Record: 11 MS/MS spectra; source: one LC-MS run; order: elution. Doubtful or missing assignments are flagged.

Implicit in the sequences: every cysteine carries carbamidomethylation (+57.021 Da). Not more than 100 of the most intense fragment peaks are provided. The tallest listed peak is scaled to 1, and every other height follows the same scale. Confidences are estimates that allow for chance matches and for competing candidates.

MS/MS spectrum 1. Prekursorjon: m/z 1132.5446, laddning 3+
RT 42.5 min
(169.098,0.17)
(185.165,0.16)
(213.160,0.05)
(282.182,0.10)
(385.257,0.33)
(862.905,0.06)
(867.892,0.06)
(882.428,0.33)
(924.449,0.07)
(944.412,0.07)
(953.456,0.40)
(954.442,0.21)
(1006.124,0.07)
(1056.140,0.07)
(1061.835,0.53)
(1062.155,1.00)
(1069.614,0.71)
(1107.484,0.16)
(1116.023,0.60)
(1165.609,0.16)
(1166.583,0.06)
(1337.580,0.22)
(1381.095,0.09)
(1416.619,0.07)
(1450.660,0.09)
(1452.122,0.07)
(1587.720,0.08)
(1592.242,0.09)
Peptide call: IVPALAAGGHYDPGNTHHHLGPEGDGHMGDLPR (confidence 90%)
Mods: none
Observed mass: 3394.612 Da
Order not fixed by the main ion series: I1-V2, P3-D12, P13-H17, G21-D25, G26-D30, L31-R33
Peak assignments: 385.257 (y3), 882.428 (y8), 1337.580 (y13), 1450.660 (y14), 1587.720 (y15), 862.905 (y16^2), 1116.023 (y21^2), 1592.242 (y31^2), 213.160 (b2), 1165.609 (b12), 1107.484 (y21-17^2), 185.165 (a2), 282.182 (int(PAL))

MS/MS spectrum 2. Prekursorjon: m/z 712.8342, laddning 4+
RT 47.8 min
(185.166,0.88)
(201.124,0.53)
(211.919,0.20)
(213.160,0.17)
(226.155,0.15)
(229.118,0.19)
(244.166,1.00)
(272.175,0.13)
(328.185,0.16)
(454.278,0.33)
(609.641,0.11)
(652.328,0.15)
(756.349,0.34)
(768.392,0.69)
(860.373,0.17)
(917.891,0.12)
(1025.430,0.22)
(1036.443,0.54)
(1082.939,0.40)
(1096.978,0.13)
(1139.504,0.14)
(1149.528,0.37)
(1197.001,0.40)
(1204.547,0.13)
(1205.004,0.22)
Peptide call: VIDLDTDDYTSRPNEDSPWNRDPK (confidence 60%)
Observed mass: 2847.308 Da
Peak assignments: 244.166 (y2), 213.160 (b2), 328.185 (b3), 226.155 (y2-18), 185.166 (a2)

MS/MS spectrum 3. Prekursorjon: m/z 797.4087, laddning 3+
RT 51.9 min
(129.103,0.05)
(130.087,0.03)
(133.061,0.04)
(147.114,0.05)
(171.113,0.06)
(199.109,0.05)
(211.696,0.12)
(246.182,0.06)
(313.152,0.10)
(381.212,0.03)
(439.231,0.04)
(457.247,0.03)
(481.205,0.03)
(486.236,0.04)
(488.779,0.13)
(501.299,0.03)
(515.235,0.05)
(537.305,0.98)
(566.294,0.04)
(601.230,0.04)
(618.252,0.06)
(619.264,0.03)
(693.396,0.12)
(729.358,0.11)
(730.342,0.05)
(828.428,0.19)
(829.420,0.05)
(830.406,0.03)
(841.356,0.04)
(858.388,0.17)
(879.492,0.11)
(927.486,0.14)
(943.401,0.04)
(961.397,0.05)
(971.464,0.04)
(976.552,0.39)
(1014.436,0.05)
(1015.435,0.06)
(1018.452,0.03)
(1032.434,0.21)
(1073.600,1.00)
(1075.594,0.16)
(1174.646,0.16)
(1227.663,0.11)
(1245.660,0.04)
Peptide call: SSPTNMASAGGAIATPPSVGGAYVVK (confidence 90%)
Mods: none
Observed mass: 2389.204 Da
Order not fixed by the main ion series: S1-M6, A7-G11, I13-A14, S18-V19, G20-V24
Peak assignments: 147.114 (y1), 246.182 (y2), 693.396 (y7), 879.492 (y9), 976.552 (y10), 488.779 (y10^2), 1073.600 (y11), 537.305 (y11^2), 1174.646 (y12), 618.252 (b6), 961.397 (b11), 1032.434 (b12), 129.103 (y1-18), 130.087 (y1-17), 1227.663 (y13-18), 601.230 (b6-17), 943.401 (b11-18), 1014.436 (b12-18), 1015.435 (b12-17), 171.113 (int(PT-28)), 199.109 (int(PT)), 313.152 (int(PTN)), 381.212 (int(PPSV))

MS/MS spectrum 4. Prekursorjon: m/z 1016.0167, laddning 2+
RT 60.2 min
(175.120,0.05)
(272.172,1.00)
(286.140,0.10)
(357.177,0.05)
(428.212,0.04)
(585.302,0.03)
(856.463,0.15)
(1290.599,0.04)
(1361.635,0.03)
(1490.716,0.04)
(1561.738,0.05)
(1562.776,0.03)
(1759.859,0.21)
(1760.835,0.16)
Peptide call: IDGLAAGADDYLPKPFDPR (confidence 90%)
Mods: none
Observed mass: 2030.019 Da
Order not fixed by the main ion series: I1-G3, L4-A5, G7-L12, P13-D17
Peak assignments: 175.120 (y1), 272.172 (y2), 856.463 (y7), 1490.716 (y13), 1561.738 (y14), 286.140 (b3), 1759.859 (b17), 357.177 (int(DGLA)), 585.302 (int(PKPFD))

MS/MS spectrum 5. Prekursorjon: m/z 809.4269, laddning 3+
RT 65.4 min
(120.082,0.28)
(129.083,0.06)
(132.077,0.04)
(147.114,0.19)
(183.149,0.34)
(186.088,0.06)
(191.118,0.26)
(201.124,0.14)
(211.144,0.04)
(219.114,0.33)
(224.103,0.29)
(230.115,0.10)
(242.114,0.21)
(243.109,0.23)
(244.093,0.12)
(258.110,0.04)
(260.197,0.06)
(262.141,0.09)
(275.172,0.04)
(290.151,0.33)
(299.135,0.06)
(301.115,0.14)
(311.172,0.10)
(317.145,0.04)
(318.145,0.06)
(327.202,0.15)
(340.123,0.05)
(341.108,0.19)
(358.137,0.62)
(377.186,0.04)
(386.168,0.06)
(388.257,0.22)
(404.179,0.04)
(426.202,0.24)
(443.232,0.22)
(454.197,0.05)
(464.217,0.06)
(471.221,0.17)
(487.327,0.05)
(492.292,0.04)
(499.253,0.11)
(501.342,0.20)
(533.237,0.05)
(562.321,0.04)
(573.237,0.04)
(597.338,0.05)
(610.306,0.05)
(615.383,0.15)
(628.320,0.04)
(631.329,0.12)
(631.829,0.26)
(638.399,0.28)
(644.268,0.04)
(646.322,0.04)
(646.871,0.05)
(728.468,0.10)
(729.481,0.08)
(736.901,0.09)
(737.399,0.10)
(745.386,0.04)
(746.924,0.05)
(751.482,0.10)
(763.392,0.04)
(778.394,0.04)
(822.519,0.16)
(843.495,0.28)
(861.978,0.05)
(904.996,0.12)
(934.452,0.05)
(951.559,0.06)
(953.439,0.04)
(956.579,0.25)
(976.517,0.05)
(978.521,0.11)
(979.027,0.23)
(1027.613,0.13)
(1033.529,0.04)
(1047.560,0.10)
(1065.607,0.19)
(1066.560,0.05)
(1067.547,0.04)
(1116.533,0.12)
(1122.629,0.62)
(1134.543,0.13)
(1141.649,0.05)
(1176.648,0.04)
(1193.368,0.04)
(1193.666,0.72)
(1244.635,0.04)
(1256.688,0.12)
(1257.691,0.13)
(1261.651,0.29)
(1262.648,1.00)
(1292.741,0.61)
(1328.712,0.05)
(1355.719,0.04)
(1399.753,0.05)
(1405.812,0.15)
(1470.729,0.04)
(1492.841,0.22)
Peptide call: GGQDIFSTQSIVAGNEAIHGALLK (confidence 99%)
Mods: none
Observed mass: 2425.259 Da
Order not fixed by the main ion series: G1-Q3, S7-Q9, G20-L22
Peak assignments: 147.114 (y1), 260.197 (y2), 501.342 (y5), 638.399 (y6), 751.482 (y7), 822.519 (y8), 951.559 (y9), 1065.607 (y10), 1122.629 (y11), 1193.666 (y12), 597.338 (y12^2), 1292.741 (y13), 646.871 (y13^2), 1405.812 (y14), 1492.841 (y15), 746.924 (y15^2), 904.996 (y18^2), 978.521 (y19^2), 243.109 (b3), 358.137 (b4), 471.221 (b5), 1134.543 (b11), 1176.648 (y12-17), 340.123 (b4-18), 341.108 (b4-17), 454.197 (b5-17), 1116.533 (b11-18), 186.088 (int(GQ)), 201.124 (int(SI)), 230.115 (int(TQ)), 244.093 (int(QD)), 299.135 (int(STQ-18)), 301.115 (int(GQD)), 317.145 (int(STQ)), 404.179 (int(STQS)), 464.217 (int(FSTQ)), 120.082 (F immonium), 979.027 (y19^2 M+1)

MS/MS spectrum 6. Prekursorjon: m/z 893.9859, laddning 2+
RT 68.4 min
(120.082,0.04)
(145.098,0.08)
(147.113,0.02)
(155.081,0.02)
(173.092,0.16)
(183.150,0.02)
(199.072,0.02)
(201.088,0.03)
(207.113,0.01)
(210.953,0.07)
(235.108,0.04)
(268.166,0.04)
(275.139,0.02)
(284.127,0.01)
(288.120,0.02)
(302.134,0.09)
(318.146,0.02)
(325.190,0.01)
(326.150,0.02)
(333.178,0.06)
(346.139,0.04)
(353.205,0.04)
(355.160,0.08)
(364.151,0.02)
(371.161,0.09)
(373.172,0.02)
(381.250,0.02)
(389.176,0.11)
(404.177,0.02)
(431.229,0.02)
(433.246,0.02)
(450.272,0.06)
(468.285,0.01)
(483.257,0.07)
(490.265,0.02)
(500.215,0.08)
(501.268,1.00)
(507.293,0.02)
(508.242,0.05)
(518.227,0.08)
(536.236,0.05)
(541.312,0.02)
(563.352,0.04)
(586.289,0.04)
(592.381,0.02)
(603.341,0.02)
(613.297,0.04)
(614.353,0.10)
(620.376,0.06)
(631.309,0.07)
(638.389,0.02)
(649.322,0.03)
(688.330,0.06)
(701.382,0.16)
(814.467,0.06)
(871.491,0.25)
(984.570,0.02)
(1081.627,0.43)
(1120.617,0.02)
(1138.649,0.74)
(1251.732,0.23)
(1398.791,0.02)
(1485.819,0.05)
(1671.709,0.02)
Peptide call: TAESFLGPIGLSIPAGEK (confidence 99%)
Mods: none
Observed mass: 1785.957 Da
Order not fixed by the main ion series: T1-A2, P14-A15, G16-E17
Peak assignments: 147.113 (y1), 333.178 (y3), 501.268 (y5), 614.353 (y6), 701.382 (y7), 814.467 (y8), 871.491 (y9), 984.570 (y10), 1081.627 (y11), 541.312 (y11^2), 1138.649 (y12), 1251.732 (y13), 1398.791 (y14), 1485.819 (y15), 173.092 (b2), 302.134 (b3), 536.236 (b5), 649.322 (b6), 483.257 (y5-18), 155.081 (b2-18), 284.127 (b3-18), 371.161 (b4-18), 518.227 (b5-18), 631.309 (b6-18), 688.330 (b7-18), 145.098 (a2), 508.242 (a5), 201.088 (int(AE)), 207.113 (int(SF-28)), 235.108 (int(SF)), 268.166 (int(LGP)), 288.120 (int(AES)), 325.190 (int(GPIG)), 346.139 (int(ESF-18)), 355.160 (int(PAGE)), 364.151 (int(ESF)), 381.250 (int(LGPI)), 468.285 (int(PIGLS)), 120.082 (F immonium)

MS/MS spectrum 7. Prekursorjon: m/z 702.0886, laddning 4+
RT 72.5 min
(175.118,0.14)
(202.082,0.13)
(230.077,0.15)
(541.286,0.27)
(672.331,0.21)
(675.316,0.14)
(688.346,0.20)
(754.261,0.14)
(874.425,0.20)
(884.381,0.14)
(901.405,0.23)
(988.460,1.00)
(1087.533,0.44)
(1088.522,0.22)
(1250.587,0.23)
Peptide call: NDPEFVQALAANGDLYVNDAFSAAHR (confidence 90%)
Mods: none
Observed mass: 2804.325 Da
Order not fixed by the main ion series: N1-D2, P3-A8, L9-L15, D19-A20, S22-H25
Peak assignments: 175.118 (y1), 541.286 (y5), 688.346 (y6), 874.425 (y8), 988.460 (y9), 1087.533 (y10), 1250.587 (y11), 230.077 (b2), 901.405 (b8), 884.381 (b8-17), 202.082 (a2), 672.331 (int(PEFVQA))

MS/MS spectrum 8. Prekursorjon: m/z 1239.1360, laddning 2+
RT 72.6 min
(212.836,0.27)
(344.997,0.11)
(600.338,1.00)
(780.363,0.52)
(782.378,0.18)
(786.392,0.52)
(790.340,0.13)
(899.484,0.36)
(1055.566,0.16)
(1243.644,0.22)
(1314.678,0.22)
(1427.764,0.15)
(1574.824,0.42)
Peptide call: AIGCATTDIFLASTGVIGEPLDAGK (confidence 90%)
Mods: only the fixed ones
Observed mass: 2476.257 Da
Order not fixed by the main ion series: A1-D8, S13-T14, G15-V16, G18-E19, P20-K25
Peak assignments: 600.338 (y6), 786.392 (y8), 899.484 (y9), 1055.566 (y11), 1243.644 (y13), 1314.678 (y14), 1427.764 (y15), 1574.824 (y16), 790.340 (b8)

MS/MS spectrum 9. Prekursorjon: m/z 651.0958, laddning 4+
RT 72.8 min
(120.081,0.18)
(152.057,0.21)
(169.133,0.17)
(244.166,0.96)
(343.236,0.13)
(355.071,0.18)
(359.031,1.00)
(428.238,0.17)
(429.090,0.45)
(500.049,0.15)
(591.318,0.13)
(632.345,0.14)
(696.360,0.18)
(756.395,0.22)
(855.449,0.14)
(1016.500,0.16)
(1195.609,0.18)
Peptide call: VTDGGIAAAVVANAPVTEDNFFVVPK (confidence 60%)
Observed mass: 2600.354 Da
Peak assignments: 244.166 (y2), 343.236 (y3), 1195.609 (y10), 696.360 (y12^2), 756.395 (b9), 855.449 (b10), 120.081 (F immonium)

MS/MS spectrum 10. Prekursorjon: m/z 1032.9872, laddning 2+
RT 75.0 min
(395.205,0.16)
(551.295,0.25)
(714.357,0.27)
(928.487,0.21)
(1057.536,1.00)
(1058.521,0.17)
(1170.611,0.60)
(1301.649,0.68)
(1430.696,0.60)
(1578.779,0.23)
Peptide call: AVDDSFEMIETLYGVGYR (confidence 90%)
Mods: none
Observed mass: 2063.960 Da
Order not fixed by the main ion series: A1-F6, T11-L12, G14-V15, G16-R18
Peak assignments: 395.205 (y3), 551.295 (y5), 714.357 (y6), 928.487 (y8), 1057.536 (y9), 1170.611 (y10), 1301.649 (y11), 1430.696 (y12)

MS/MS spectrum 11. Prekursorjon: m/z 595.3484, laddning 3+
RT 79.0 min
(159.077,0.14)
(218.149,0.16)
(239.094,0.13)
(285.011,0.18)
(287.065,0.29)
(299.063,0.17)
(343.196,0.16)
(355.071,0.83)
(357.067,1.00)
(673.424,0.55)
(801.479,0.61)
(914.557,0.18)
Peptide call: SAQAAGLVTAIQSALAIAK (confidence 90%)
Mods: none
Observed mass: 1783.023 Da
Order not fixed by the main ion series: S1-A2, Q3-A10, S13-I17, A18-K19
Peak assignments: 218.149 (y2), 673.424 (y7), 801.479 (y8), 914.557 (y9), 159.077 (b2), 343.196 (int(SALA))

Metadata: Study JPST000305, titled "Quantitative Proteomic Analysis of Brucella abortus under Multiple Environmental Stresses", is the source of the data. Derived from Brucella abortus. Sample conditions: strain: 104-M; material: cells. The proteins had been digested by trypsin. Run on Q Exactive.